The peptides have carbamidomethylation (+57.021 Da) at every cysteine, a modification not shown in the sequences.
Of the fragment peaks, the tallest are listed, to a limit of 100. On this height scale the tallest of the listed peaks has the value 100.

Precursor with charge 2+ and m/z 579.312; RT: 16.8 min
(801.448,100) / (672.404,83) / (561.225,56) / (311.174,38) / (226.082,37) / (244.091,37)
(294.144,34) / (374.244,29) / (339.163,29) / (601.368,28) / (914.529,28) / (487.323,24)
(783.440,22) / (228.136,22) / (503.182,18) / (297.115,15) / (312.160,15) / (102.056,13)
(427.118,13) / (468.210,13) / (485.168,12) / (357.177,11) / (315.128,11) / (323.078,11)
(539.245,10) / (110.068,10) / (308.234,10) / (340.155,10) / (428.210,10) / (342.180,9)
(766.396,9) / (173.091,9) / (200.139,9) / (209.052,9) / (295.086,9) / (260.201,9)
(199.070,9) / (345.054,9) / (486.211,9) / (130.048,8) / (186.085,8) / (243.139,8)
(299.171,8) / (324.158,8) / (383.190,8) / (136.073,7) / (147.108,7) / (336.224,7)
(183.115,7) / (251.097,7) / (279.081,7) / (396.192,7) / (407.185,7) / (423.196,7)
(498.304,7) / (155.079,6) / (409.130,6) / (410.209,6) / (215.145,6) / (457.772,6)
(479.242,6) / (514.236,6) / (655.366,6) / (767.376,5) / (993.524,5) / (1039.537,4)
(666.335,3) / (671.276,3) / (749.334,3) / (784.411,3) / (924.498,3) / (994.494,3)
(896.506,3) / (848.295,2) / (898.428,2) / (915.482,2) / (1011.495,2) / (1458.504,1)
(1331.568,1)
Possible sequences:
#1 ENIEANLNLK [99%]
Modifications: none | Molecular formula: C49H84N14O18 | Matched intensity: 55% | Backbone bonds with an ion: 8 of 9
Fragment assignments: {"a_1": 102.056, "int. AN": 186.085, "int. NI-CO": 200.139, "b_2-H2O": 226.082, "int. NI": 228.136, "b_2": 244.091, "y_2": 260.201, "int. ANL": 299.171, "int. EAN": 315.128, "b_3-H2O": 339.163, "b_3-NH3": 340.155, "b_3": 357.177, "y_3": 374.244, "y_8^2+": 457.772, "b_4-H2O": 468.210, "b_4": 486.211, "y_4": 487.323, "b_5-H2O": 539.245, "y_5": 601.368, "y_6-NH3": 655.366, "y_6": 672.404, "y_7-H2O": 783.440, "y_7-NH3": 784.411, "y_7": 801.448, "y_8-H2O": 896.506, "b_8": 898.428, "y_8": 914.529, "b_9-NH3": 994.494, "b_9": 1011.495}

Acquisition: Experimental condition: organism: Physcomitrella patens. The proteins were cleaved with trypsin. These spectra were measured on TripleTOF 5600.